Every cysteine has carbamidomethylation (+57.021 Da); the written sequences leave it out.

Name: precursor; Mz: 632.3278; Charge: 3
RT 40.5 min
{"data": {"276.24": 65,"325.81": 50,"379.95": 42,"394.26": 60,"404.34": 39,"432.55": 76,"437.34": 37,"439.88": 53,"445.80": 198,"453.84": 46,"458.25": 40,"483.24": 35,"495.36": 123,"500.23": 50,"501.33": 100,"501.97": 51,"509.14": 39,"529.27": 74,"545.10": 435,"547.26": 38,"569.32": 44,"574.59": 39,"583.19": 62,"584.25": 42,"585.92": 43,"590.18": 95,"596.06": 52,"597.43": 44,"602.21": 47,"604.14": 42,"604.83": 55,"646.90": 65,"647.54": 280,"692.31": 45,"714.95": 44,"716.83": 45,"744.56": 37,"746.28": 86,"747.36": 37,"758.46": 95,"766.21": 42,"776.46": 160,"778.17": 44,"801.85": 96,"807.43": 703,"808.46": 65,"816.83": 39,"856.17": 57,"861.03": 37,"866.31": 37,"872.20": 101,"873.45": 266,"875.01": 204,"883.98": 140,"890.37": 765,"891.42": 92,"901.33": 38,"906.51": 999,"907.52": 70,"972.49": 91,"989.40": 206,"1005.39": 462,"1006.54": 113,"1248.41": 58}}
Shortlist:
1) RQFIFDVVNEGGEKEK (0.99)
Modifications: none | Formula: C84H131N23O27 | Calculated mass: 1893.9585 Da | Matched intensity: 74% | Cleavages seen: 10 of 15 | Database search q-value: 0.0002 | Protein match: Ryanodine receptor 2 (Ryr2, E9Q401) | Species: Mus musculus | Stretches of unproven order: R1-F5, G12-E13
Marked peaks: y2 276.24, y5 590.18, y6 647.54, y7 776.46, y8 890.37, y8^2+ 445.80, y9 989.40, y9^2+ 495.36, y10^2+ 545.10, y11^2+ 602.21, b5 692.31, b6 807.43, b7 906.51, b7^2+ 453.84, b8 1005.39, b13^2+ 746.28, b15^2+ 875.01, y7-18 758.46, y8-17 873.45, y9-17 972.49, b14-17^2+ or b14-18^2+ 801.85, b6 13C 808.46, y8 13C 891.42, b7 13C 907.52, b8 13C 1006.54

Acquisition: The sample is from Mus musculus. Sample details: material: heart ventricle lysate. Protein cleavage by trypsin. MS2 spectra: CID, acquired on LTQ Orbitrap Discovery. Fragments were measured at unit resolution, so match them within 0.5 m/z.